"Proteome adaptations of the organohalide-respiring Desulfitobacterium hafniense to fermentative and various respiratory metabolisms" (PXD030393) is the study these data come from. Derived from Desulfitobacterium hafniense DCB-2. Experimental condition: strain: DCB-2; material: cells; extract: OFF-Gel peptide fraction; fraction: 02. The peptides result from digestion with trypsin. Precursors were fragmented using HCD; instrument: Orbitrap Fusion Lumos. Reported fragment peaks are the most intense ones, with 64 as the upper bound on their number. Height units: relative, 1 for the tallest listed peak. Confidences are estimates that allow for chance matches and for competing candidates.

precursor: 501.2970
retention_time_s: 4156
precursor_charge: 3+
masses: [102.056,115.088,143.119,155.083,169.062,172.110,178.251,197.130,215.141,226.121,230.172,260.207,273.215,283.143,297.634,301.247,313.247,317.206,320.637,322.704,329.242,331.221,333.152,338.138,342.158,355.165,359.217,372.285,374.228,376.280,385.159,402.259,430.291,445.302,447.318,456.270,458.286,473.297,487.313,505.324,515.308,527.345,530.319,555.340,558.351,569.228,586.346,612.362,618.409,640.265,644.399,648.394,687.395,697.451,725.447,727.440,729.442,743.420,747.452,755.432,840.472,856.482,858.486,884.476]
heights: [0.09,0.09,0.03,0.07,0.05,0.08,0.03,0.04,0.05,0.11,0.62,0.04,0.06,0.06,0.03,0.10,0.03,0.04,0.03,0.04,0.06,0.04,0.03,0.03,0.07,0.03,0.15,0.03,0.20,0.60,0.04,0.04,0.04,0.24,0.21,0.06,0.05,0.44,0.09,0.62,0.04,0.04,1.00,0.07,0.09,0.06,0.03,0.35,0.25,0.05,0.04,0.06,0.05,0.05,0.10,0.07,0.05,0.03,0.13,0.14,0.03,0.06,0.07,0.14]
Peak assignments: 376.28 is y1 | 505.32 is y2 | 618.41 is y3 | 747.45 is y4 | 317.21 is b1 | 374.23 is b2 | 473.30 is b3 | 530.32 is b4 | 755.43 is b6 | 884.48 is b7 | 487.31 is y2-H2O | 729.44 is y4-H2O | 858.49 is y5-NH3 | 445.30 is a3 | 727.44 is a6 | 856.48 is a7 | 155.08 is int GP | 226.12 is int PQ | 283.14 is int GPQ | 355.17 is int PQE | 102.06 is immonium E | 230.17 is intact tag
Potential peptides:
#1 (+229.16)-SGVGPQEIEK(+229.16) 0.99
Modifications: a TMT 6/10/11-plex tag on the N-terminus and a TMT 6/10/11-plex tag on K10 | Calculated mass: 1500.8554 Da | Error: +9.2 ppm | Matched intensity: 66% | Bond coverage: 8 of 9 | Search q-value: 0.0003 | From protein: Acriflavin resistance protein (Dhaf_4520, B8FWM3) | Neutral mass: 1500.869 Da | Peptide ends: one end was not made by the enzyme | Order not shown by the fragments: P5-Q6